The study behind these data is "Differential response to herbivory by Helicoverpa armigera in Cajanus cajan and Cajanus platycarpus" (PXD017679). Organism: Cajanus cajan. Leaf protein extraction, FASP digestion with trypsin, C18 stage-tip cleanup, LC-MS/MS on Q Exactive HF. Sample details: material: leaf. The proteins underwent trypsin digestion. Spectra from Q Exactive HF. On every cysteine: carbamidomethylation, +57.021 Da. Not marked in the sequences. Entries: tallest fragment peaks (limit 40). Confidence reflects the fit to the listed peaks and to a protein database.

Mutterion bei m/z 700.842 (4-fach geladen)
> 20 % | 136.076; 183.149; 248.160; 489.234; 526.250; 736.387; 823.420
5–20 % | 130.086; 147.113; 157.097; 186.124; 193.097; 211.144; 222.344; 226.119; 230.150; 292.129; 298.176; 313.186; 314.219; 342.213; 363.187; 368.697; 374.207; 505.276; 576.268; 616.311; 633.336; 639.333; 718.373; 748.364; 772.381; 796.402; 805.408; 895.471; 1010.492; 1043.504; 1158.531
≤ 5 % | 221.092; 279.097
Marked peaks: 130.086 y1-NH3; 136.076 immonium Y; 147.113 y1; 157.097 int. GV; 183.149 int. PI-CO; 186.124 b2; 193.097 int. YG-CO; 211.144 int. PI; 221.092 int. YG; 226.119 b3-NH3; 230.150 y2-H2O; 248.160 y2; 279.097 int. YD; 292.129 int. YQ; 298.176 int. SPI; 314.219 a4; 342.213 b4; 363.187 y3; 368.697 y6^2; 374.207 int. PIY; 489.234 int. PIYD; 505.276 b5; 526.250 y4; 616.311 b6-NH3; 633.336 b6; 639.333 y5; 718.373 y6-H2O; 736.387 y6; 772.381 b14^2; 796.402 b7; 805.408 y7-H2O; 823.420 y7; 895.471 b8; 1010.492 b9; 1043.504 y9; 1158.531 y10
Suggested sequence: GKGVYQYVDKYGANVDGYSPIYDTK
Probability correct: 99%
Next best: none
Chemical formula: C128H186N30O41
Bond coverage: 17 of 24
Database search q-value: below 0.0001
Protein: Photosystem II 10 kDa polypeptide, chloroplastic (KK1_014449, A0A151SW65)
Protein positions: 73-97
Organism: Cajanus cajan